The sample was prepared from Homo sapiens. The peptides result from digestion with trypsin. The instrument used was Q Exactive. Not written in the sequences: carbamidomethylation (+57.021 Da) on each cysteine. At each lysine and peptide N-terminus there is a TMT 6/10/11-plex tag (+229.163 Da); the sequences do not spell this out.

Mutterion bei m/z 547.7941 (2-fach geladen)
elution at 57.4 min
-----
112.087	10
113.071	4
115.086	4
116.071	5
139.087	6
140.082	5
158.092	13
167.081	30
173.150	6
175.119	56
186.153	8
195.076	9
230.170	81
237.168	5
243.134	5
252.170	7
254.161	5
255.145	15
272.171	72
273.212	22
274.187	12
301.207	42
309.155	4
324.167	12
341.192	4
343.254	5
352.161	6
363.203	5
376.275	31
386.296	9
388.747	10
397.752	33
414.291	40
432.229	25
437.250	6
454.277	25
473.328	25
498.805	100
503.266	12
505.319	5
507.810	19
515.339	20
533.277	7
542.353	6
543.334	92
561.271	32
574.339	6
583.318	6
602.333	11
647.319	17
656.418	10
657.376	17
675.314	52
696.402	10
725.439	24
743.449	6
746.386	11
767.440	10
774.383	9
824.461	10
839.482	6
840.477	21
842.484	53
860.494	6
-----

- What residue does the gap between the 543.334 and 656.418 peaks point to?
  Here the gap is 113.084, a match for leucine or isoleucine (L/I) with its residue mass of 113.084.

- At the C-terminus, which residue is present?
  Arginine (R).

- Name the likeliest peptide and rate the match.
  ALEIS[+79.9663]PR
Probability correct: 99%

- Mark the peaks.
  m/z 175.119: y1
m/z 272.171: y2
m/z 301.207: b1
m/z 414.291: b2
m/z 543.334: b3
m/z 656.418: b4
m/z 158.092: y1-NH3
m/z 254.161: y2-H2O
m/z 255.145: y2-NH3
m/z 341.192: y3-H3PO4
m/z 454.277: y4-H3PO4
m/z 583.318: y5-H3PO4
m/z 696.402: y6-H3PO4
m/z 725.439: b5-H3PO4
m/z 273.212: a1
m/z 386.296: a2
m/z 515.339: a3
m/z 498.805: precursor-H3PO4(2+)
m/z 243.134: internal LE
m/z 112.087: immonium R-NH3
m/z 230.170: tag ion

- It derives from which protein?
  Structure-specific endonuclease subunit SLX4 (SLX4, Q8IY92), residues 1181 to 1187.

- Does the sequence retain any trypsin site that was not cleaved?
  The peptide contains none.